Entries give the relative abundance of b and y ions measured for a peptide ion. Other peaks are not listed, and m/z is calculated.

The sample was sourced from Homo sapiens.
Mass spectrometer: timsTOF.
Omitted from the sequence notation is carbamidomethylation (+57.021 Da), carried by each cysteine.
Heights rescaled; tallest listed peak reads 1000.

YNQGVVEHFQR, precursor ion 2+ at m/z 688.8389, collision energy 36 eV
587.305[675](y4)  661.330[405](b6)  716.347[1000](y5)
815.416[368](y6)  914.484[307](y7)  971.506[374](y8)
1099.564[417](y9)

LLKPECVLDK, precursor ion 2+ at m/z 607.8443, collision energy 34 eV
262.140[289](y2)  375.224[304](y3)  474.292[399](y4)
634.323[171](y5)  741.396[228](b6)  763.365[160](y6)
840.465[604](b7)  860.418[1000](y7)  988.513[304](y8)
1068.576[270](b9)  1101.597[259](y9)

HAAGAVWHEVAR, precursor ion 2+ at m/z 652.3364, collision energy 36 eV
209.103[591](b2)  345.224[613](y3)  408.199[380](b5)
474.267[489](y4)  507.267[745](b6)  611.326[525](y5)
693.347[474](b7)  797.405[1000](y6)  896.474[409](y7)
959.448[467](b9)  1024.532[146](y9)  1095.569[161](y10)
1166.607[226](y11)

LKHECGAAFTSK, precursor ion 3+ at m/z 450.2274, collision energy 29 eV
234.145[625](y2)  335.193[751](y3)  434.211[1000](b8^2)
482.261[575](y4)  508.288[365](b4)  553.298[343](y5)
554.248[580](y10^2)  618.296[757](y11^2)  624.335[249](y6)
681.357[144](y7)  796.377[332](b7)  1107.489[116](y10)

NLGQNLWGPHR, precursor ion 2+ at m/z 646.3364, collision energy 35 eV
285.156[150](b3)  312.178[109](y2)  409.231[208](y3)
413.214[340](b4)  466.252[1000](y4)  527.257[152](b5)
640.341[226](b6)  652.331[626](y5)  765.415[501](y6)
826.421[148](b7)  879.458[437](y7)  883.442[92](b8)
1007.517[79](y8)  1064.538[517](y9)  1177.623[127](y10)

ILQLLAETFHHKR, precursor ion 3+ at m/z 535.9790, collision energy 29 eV
303.214[929](y2)  355.234[514](b3)  413.228[243](y6^2)
440.273[857](y3)  468.318[571](b4)  477.749[900](y7^2)
513.267[779](y8^2)  569.809[64](y9^2)  577.332[729](y4)
581.402[1000](b5)  626.352[814](y10^2)  652.362[700](b11^2)
690.381[886](y11^2)  724.400[457](y5)  746.923[521](y12^2)
825.448[450](y6)  954.490[721](y7)  1025.528[757](y8)
1138.612[407](y9)  1251.696[314](y10)

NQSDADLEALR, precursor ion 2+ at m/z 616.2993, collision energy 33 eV
243.109[851](b2)  359.240[402](y3)  488.283[500](y4)
601.367[52](y5)  716.394[529](y6)  873.358[333](b8)
902.458[558](y8)  989.490[1000](y9)

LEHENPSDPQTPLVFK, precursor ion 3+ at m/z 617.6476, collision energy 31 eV
461.699[505](b8^2)  465.276[1000](y8^2)  506.334[427](y4)
509.235[198](b4)  603.386[318](y5)  623.278[479](b5)
624.778[302](b11^2)  704.434[333](y6)  720.331[120](b6)
779.381[271](b14^2)  832.493[557](y7)  922.390[224](b8)
929.545[370](y8)  1044.572[109](y9)  1147.501[417](b10)

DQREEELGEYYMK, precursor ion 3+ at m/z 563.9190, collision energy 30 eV
394.164[677](b6^2)  529.237[614](b4)  604.280[472](y4)
658.279[457](b5)  733.323[307](y5)  787.322[1000](b6)
790.344[465](y6)  900.406[433](b7)  903.428[504](y7)

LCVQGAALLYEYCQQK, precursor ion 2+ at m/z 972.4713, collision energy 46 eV
403.230[676](y3)  558.270[441](b5)  563.261[504](y4)
700.345[406](b7)  726.324[1000](y5)  813.429[351](b8)
855.367[729](y6)  926.513[360](b9)  1018.430[910](y7)
1244.598[342](y9)  1443.694[171](y12)